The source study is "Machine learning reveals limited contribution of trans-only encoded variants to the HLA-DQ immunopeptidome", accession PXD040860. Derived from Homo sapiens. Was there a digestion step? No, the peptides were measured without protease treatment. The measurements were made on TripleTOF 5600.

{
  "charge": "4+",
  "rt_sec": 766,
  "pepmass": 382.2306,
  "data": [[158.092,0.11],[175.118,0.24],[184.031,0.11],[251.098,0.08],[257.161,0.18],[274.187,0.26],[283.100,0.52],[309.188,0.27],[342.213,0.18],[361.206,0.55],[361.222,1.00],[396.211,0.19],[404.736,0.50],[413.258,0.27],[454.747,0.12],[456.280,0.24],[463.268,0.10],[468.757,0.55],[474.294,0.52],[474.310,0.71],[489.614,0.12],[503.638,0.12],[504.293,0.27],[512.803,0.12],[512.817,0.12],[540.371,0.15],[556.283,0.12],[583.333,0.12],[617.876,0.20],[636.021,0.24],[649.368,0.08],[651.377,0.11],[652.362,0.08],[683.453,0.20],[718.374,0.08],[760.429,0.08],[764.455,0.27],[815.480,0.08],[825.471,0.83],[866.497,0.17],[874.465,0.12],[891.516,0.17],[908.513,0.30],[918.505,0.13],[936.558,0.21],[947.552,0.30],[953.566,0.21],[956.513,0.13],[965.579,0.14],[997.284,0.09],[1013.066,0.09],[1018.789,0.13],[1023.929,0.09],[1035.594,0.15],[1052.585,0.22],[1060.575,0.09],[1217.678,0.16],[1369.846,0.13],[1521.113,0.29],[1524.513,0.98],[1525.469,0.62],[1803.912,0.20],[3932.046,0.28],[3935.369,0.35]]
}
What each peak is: 158.092 [y1-NH3], 175.118 [y1], 257.161 [y2-NH3], 274.187 [y2], 342.213 [y6-H2O^2], 361.222 [y3], 404.736 [b6-NH3^2], 413.258 [b6^2], 456.280 [y4-H2O], 468.757 [b7-NH3^2], 474.310 [y4], 583.333 [b9^2], 617.876 [b10-H2O^2], 815.480 [y7], 825.471 [b6], 953.566 [b7], 1035.594 [b8-NH3], 1052.585 [b8], 1369.846 [y11]
Best hit: RLRRENQVLSVR, 99%
Mods: none
Elemental formula: C63H116N26O18
Calculated mass: 1524.8961 Da
Backbone bonds with an ion: 8 of 11
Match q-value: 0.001
Source protein: Bone marrow stromal antigen 2 (BST2, Q10589)
Location: 136-147
Species: Homo sapiens